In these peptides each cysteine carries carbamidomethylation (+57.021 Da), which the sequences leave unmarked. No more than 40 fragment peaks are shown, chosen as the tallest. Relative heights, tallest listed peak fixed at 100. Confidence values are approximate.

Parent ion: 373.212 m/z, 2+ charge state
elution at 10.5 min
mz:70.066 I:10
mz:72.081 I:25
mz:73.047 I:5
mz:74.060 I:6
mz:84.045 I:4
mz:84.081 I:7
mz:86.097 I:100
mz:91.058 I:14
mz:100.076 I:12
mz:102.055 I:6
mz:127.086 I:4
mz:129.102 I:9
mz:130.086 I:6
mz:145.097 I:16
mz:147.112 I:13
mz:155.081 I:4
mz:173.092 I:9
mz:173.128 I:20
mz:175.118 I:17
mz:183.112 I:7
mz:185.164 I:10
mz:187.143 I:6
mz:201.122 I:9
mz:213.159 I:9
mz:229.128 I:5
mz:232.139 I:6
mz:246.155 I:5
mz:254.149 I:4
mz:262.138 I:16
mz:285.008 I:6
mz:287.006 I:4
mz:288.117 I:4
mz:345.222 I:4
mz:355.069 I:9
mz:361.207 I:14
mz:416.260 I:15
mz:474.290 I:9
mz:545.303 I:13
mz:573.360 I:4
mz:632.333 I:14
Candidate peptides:
1. LSEAVAR: 99%
PTMs: none; Formula: C31H56N10O11; Calculated monoisotopic mass: 744.4130 Da; Explained intensity: 54%; Backbone bonds with an ion: 6 of 6; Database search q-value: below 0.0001; Source protein: Putative Oligoendopeptidase F (NITMOv2_3603, A0A0K2GGB6); Location: 73-79; Taxon: Nitrospira moscoviensis; Neutral mass: 744.409 Da; Order not shown by the fragments: none
Labelled peaks:
| m/z | ion |
|---|---|
| 86.097 | imm. L/I |
| 72.081 | imm. V |
| 173.128 | a2 |
| 175.118 | y1 |
| 416.260 | y4 |
| 632.333 | y6 |
| 545.303 | y5 |
| 201.122 | b2 |
| 183.112 | b2-H2O |
| 102.055 | imm. E |
| 229.128 | y2-NH3 |
| 246.155 | y2 |
| 84.045 | imm. E-H2O |
| 345.222 | y3 |
| 288.117 | int. SEA |

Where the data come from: The biological material was derived from Nitrospira moscoviensis. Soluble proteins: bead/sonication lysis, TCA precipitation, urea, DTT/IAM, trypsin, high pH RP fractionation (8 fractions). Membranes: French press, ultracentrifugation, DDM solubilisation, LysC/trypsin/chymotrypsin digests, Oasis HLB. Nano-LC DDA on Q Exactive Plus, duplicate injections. Conditions of this sample: run type: fraction series; strain: M-1; genome: NZ_CP011801.1; material: cells; medium: NOB mineral salts medium with nitrite; setting: membrane bioreactor, steady state; extract: soluble protein fraction, high pH reversed-phase fractionated; fraction: high pH fraction 8. The peptides result from digestion with trypsin.